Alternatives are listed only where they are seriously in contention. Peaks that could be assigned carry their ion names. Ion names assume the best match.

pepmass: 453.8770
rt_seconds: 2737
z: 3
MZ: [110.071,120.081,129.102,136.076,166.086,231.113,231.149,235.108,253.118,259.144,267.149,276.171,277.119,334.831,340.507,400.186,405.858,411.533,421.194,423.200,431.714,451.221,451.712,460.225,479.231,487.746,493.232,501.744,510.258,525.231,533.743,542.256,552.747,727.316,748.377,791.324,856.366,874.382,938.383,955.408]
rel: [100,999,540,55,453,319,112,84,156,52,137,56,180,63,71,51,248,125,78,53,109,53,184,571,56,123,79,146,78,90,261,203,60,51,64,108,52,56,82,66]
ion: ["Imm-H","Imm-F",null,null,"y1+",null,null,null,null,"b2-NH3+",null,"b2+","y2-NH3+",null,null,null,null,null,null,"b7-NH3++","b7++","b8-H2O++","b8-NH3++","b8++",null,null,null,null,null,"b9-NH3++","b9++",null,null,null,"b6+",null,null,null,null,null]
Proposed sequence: KFFTSHNGM(ox)QF (very high)
Elemental formula: C62H86N16O17S
Monoisotopic mass: 1358.6078 Da
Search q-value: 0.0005
From protein: Fibrinogen gamma chain (FGG, P02679)
Taxon: Homo sapiens
Residues whose order the peaks leave open: K1-F2, F3-H6

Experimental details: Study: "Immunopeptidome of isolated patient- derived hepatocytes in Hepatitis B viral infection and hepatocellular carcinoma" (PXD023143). The sample material stems from Homo sapiens. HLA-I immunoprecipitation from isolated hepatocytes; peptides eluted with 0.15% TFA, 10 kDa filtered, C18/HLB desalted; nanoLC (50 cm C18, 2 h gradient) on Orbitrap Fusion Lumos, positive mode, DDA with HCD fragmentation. The peptides were analyzed without enzymatic digestion. Fragment spectra were generated by HCD and measured on Orbitrap Fusion Lumos.